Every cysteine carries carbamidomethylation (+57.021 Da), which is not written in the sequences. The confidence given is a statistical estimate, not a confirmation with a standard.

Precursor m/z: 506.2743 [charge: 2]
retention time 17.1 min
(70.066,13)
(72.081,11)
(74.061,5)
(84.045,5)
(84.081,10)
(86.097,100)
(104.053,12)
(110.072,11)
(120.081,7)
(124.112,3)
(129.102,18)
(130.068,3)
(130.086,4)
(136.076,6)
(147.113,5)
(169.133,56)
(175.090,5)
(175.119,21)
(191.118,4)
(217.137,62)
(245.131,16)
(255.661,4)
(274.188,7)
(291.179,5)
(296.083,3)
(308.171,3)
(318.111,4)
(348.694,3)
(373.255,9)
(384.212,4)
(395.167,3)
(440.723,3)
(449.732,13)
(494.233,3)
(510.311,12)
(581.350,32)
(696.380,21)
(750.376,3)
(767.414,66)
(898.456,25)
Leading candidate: IMADAHVVR
Confidence: near certain
Competing matches: n/a
PTMs: none
Theoretical neutral mass: 1010.5331 Da
Intensity explained: 74%
Cleavages seen: 8 of 8
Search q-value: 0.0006
Protein match: fructose-bisphosphate aldolase (HMP0721_2278, E6MJU3)
Residues: 226-234
Residues the ladder does not order: none
Matched peaks: 86.097 -> immonium L/I | 767.414 -> y7 | 217.137 -> a2 | 581.350 -> y5 | 898.456 -> y8 | 696.380 -> y6 | 175.119 -> y1 | 245.131 -> b2 | 449.732 -> y8²⁺ | 510.311 -> y4 | 104.053 -> immonium M | 72.081 -> immonium V | 110.072 -> immonium H | 373.255 -> y3 | 274.188 -> y2 | 291.179 -> y5²⁺ | 318.111 -> internal MAD | 255.661 -> y4²⁺ | 384.212 -> y7²⁺ | 395.167 -> internal ADAH | 348.694 -> y6²⁺ | 308.171 -> internal AHV | 440.723 -> y8-H2O²⁺

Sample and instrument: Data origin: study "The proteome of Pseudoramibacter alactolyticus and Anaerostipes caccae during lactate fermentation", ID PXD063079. The study covers Anaerostipes caccae and Pseudoramibacter alactolyticus. Recorded for this sample: material: cells; time: mid-exponential phase. The protease here was trypsin. Measured on Q Exactive (HCD).